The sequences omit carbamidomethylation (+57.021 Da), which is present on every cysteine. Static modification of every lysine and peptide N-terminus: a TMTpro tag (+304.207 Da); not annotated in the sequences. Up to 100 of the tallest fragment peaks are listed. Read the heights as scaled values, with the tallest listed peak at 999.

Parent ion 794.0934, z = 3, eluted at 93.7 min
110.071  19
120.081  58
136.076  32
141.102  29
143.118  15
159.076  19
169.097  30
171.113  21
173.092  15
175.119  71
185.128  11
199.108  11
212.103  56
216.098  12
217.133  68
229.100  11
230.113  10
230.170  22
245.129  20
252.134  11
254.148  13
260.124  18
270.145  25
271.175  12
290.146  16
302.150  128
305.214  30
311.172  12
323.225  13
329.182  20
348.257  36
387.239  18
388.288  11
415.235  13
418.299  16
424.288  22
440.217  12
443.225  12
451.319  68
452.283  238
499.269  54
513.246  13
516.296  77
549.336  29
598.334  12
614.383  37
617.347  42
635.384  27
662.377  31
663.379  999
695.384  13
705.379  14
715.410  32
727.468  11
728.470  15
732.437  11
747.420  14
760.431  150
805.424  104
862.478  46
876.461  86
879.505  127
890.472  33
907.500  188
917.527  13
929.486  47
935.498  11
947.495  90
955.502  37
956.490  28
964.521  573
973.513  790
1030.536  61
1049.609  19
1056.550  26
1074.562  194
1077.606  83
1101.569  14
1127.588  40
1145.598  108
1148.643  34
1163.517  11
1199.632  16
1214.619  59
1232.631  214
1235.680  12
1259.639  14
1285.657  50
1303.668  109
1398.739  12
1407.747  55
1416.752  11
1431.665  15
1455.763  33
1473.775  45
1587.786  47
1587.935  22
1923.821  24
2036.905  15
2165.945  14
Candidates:
* FPNPFGLASATPATSTPMIR (0.99)
PTMs: only the fixed ones
Formula: C102[13C]7H171N25[15N]2O30S
Calculated monoisotopic mass: 2379.2581 Da
Cleavages seen: 16 of 19
Precursor neutral mass: 2379.258 Da
Interpreted peaks: 175.119 y1; 516.296 y4; 617.347 y5; 805.424 y7; 876.461 y8; 973.513 y9; 1074.562 y10; 1145.598 y11; 1232.631 y12; 1303.668 y13; 1416.752 y14; 1473.775 y15; 452.283 b1; 549.336 b2; 663.379 b3; 760.431 b4; 907.500 b5; 964.521 b6; 1077.606 b7; 1148.643 b8; 1235.680 b9; 1407.747 b11; 271.175 y2-NH3; 499.269 y4-NH3; 955.502 y9-H2O; 956.490 y9-NH3; 1056.550 y10-H2O; 1127.588 y11-H2O; 1214.619 y12-H2O; 1285.657 y13-H2O; 1398.739 y14-H2O; 1455.763 y15-H2O; 890.472 b5-NH3; 947.495 b6-NH3; 424.288 a1; 635.384 a3; 732.437 a4; 879.505 a5; 1049.609 a7; 141.102 PA-CO internal; 143.118 GL-CO internal; 159.076 AS internal; 169.097 PA internal; 171.113 GL internal; 173.092 AT internal; 185.128 LA internal; 199.108 TP internal; 212.103 PN internal; 217.133 PF-CO internal; 229.100 PM internal; 230.113 ASA internal; 245.129 PF internal; 252.134 ATP-H2O internal; 260.124 SAT internal; 270.145 ATP internal; 302.150 PFG internal; 329.182 GLAS internal; 415.235 PFGL internal; 513.246 PNPFG internal; 120.081 imm. F; 305.214 whole tag

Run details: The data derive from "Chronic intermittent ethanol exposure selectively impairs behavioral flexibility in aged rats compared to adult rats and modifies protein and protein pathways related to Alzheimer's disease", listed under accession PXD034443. In terms of species, the sample is from Rattus norvegicus. Enzyme used for proteolysis: trypsin. The instrument in this experiment was Q Exactive HF.